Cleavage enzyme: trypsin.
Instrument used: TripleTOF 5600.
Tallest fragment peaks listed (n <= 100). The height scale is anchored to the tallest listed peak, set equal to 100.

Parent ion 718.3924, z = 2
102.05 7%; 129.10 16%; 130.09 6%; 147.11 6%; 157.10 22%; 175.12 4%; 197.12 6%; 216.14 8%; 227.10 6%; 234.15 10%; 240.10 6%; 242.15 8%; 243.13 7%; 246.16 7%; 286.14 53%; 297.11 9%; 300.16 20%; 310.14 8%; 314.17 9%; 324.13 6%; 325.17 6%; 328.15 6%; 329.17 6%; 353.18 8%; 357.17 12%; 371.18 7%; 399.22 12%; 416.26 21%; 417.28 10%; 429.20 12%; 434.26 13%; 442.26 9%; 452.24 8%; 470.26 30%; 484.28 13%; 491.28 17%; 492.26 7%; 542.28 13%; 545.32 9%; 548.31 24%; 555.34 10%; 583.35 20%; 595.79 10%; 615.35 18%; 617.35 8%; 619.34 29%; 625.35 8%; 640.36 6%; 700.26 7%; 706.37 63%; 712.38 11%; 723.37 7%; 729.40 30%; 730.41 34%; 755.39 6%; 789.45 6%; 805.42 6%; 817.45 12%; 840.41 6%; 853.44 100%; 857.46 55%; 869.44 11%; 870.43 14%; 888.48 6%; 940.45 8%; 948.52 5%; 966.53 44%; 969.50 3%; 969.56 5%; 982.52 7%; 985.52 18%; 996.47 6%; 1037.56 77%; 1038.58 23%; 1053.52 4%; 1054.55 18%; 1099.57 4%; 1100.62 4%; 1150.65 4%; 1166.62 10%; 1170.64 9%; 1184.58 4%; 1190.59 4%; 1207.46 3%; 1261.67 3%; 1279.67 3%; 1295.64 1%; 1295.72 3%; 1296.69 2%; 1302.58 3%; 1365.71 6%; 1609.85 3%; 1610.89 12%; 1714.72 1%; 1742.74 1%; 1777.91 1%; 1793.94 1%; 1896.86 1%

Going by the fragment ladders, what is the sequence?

With a charge of 2+, the precursor at m/z 718.3924 amounts to 1434.770 Da as a neutral molecule.

y ladder (C-terminus first), start = water + proton (19.018):
y1 147.11: +128.09 = K
y2 234.15: +87.04 = S
y4 434.26: +200.11 = a gap that could be L/I + S, or T + V
y5 491.28: +57.02 = G
y6 548.31: +57.03 = G
y7 619.34: +71.03 = A
y8 706.37: +87.03 = S
y9 853.44: +147.07 = F
y10 966.53: +113.09 = L/I
y11 1037.56: +71.03 = A
y12 1150.65: +113.09 = L/I
The whole peptide (MH+) lies 285.13 above the last y ion, matching a gap that could be E + R

For the b series, read from the N-terminus and start from a proton (1.007):
b? 157.10: +156.09 = a gap that could be R, or G + V
b? 286.14: +129.04 = E
b? 399.22: +113.08 = L/I
b? 470.26: +71.04 = A
b? 583.35: +113.09 = L/I
b? 730.41: +147.06 = F
b? 817.45: +87.04 = S
b? 888.48: +71.03 = A

These steps get as far as <156.09>ELALFSAGG<200.11>SK, leaving the gaps open. Leu and Ile weigh the same, so both are written L.

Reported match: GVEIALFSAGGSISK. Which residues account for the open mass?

156.09 Da is GV, whose residues add up to 156.090.
200.11 Da is SI, whose residues add up to 200.116.
The peptide's calculated mass is 1434.772 Da.

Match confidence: 99%
Fragment matches: 102.05 is immonium E; 129.10 is a2; 130.09 is y1-NH3; 147.11 is y1; 157.10 is b2; 234.15 is y2; 243.13 is EI internal; 286.14 is b3; 314.17 is EIA internal; 399.22 is b4; 434.26 is y4; 442.26 is a5; 470.26 is b5; 491.28 is y5; 548.31 is y6; 583.35 is b6; 619.34 is y7; 640.36 is y13(2+); 706.37 is y8; 730.41 is b7; 789.45 is a8; 817.45 is b8; 853.44 is y9; 888.48 is b9; 948.52 is y10-H2O; 966.53 is y10; 1037.56 is y11; 1150.65 is y12; 1261.67 is y13-H2O; 1279.67 is y13